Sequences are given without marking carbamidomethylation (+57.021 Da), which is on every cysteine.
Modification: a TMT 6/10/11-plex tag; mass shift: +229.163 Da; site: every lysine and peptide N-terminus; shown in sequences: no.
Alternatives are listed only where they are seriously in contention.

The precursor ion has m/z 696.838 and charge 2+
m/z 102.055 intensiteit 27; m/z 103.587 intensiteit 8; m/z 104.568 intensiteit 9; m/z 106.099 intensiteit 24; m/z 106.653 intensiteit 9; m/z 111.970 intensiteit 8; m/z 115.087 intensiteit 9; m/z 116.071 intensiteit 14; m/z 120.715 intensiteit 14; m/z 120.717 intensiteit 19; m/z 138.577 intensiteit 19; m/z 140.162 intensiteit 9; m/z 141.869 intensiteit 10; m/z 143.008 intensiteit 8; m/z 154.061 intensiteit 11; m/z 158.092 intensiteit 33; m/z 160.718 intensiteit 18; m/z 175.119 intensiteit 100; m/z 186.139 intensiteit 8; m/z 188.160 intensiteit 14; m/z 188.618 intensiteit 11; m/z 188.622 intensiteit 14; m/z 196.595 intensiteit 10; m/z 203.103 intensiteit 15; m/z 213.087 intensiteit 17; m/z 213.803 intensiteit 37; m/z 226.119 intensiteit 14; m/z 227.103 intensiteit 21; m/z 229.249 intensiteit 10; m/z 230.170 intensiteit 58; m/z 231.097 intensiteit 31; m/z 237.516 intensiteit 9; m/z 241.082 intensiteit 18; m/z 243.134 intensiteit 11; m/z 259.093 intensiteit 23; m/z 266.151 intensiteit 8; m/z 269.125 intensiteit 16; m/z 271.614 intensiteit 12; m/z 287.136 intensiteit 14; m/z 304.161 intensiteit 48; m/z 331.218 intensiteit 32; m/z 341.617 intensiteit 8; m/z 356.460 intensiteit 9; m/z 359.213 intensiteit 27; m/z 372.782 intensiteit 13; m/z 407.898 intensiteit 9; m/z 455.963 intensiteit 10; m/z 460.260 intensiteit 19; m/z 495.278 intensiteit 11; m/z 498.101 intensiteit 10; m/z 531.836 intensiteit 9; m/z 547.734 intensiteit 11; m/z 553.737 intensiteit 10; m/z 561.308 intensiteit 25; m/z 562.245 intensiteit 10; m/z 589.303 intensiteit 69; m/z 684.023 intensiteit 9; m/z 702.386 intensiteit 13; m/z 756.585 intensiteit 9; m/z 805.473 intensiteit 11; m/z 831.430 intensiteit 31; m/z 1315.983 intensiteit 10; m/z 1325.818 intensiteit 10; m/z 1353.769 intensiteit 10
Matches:
* ETEIEEEER | 99%
Theoretical neutral mass: 1391.6619 Da | Intensity explained: 44% | Measured neutral mass: 1391.661 Da | Residues whose order the peaks leave open: none
What each peak is: E immonium = 102.06 | y1-NH3+ = 158.09 | y1+ = 175.12 | tag ion = 230.17 | y2-NH3+ = 287.14 | y2+ = 304.16 | a1+ = 331.22 | b1+ = 359.21 | b2+ = 460.26 | a3+ = 561.31 | y4+ = 562.25 | b3+ = 589.30 | b4+ = 702.39 | b5+ = 831.43

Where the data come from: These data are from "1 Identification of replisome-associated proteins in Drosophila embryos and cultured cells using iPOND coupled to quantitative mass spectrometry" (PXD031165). The sample under study is from Drosophila melanogaster. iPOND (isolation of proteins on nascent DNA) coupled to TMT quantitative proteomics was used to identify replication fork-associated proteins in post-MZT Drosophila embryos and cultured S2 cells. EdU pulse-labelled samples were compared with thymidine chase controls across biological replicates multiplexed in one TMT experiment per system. Recorded for this sample: material: whole embryos; time: 3-5 h after egg laying (post-MZT); extract: iPOND streptavidin pull-down of EdU-labelled nascent chromatin; multiplexed conditions: EdU pulse and thymidine chase replicates. Digestion protease: trypsin. Ion dissociation was performed by HCD.